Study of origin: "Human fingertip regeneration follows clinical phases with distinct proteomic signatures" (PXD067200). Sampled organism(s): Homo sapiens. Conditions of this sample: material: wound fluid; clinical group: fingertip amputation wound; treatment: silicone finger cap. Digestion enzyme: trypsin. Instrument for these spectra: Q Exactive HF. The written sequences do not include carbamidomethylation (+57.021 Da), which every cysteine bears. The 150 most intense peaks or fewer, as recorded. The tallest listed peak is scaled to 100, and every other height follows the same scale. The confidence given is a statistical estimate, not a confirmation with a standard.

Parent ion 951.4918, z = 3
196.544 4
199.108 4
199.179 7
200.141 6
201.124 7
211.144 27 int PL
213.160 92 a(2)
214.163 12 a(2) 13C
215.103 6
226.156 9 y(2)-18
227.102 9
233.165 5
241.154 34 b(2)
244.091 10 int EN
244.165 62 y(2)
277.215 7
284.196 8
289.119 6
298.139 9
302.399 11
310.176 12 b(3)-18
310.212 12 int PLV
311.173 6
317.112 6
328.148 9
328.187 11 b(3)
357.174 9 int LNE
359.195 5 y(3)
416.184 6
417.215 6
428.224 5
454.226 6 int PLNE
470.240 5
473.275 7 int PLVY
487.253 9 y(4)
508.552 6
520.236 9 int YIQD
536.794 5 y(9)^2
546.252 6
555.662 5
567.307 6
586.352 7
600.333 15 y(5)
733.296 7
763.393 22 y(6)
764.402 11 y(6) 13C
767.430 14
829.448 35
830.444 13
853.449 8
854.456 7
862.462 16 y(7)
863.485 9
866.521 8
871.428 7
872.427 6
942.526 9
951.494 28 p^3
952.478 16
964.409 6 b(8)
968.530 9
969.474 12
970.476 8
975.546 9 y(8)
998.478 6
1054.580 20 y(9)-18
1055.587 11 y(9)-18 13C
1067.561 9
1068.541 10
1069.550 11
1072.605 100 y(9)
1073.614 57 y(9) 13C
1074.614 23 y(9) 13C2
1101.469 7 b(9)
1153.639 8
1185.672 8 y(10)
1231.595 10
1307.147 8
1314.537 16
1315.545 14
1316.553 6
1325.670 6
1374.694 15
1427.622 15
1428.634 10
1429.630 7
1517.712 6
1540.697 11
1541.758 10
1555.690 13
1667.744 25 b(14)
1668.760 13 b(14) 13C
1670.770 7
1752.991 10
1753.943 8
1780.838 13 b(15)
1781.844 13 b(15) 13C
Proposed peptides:
1) [Acetyl]-VVSMDENFHPLNELIPLVYIQDPK (85%)
Elemental formula: C131H202N30O39S
Precursor error: +2.4 ppm
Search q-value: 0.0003
Source protein: Alpha-2-macroglobulin (A2M, P01023)
Protein's organism: Homo sapiens
Observed mass: 2851.454 Da